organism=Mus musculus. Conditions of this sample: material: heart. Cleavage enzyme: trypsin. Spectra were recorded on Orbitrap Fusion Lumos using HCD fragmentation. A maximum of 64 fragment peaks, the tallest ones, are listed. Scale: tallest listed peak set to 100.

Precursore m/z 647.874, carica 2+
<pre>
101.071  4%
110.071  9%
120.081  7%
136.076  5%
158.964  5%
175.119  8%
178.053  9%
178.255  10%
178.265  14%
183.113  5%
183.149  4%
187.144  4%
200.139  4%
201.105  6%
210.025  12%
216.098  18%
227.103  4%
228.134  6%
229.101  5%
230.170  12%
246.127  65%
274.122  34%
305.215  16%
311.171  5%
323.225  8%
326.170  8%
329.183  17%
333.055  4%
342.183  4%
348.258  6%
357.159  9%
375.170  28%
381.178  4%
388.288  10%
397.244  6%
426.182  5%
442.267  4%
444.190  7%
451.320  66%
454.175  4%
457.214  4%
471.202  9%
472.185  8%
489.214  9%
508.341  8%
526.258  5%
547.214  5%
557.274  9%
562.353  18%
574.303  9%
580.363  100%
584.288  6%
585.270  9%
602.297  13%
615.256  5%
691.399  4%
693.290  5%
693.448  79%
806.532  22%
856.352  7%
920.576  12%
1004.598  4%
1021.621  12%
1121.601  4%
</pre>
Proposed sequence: C[+57.0215]LTNLIEK[+304.2071] - 0.99
Modified residues: carbamidomethylation on C1 and a TMTpro tag on K8
Formula: C50[13C]7H100N12[15N]2O17S
Calculated mass: 1293.7287 Da
Explained intensity: 70%
Bond coverage: 6 of 7
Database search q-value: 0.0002
Precursor neutral mass: 1293.733 Da
Residues whose order the peaks leave open: C1-L2
What each peak is:
- 451.320: y1
- 580.363: y2
- 693.448: y3
- 806.532: y4
- 920.576: y5
- 1021.621: y6
- 274.122: b2
- 375.170: b3
- 489.214: b4
- 602.297: b5
- 562.353: y2-H2O
- 1004.598: y6-NH3
- 357.159: b3-H2O
- 471.202: b4-H2O
- 472.185: b4-NH3
- 584.288: b5-H2O
- 585.270: b5-NH3
- 246.127: a2
- 574.303: a5
- 200.139: int NL-CO
- 216.098: int TN
- 228.134: int NL
- 311.171: int LTN-H2O
- 329.183: int LTN
- 442.267: int LTNL
- 305.215: intact tag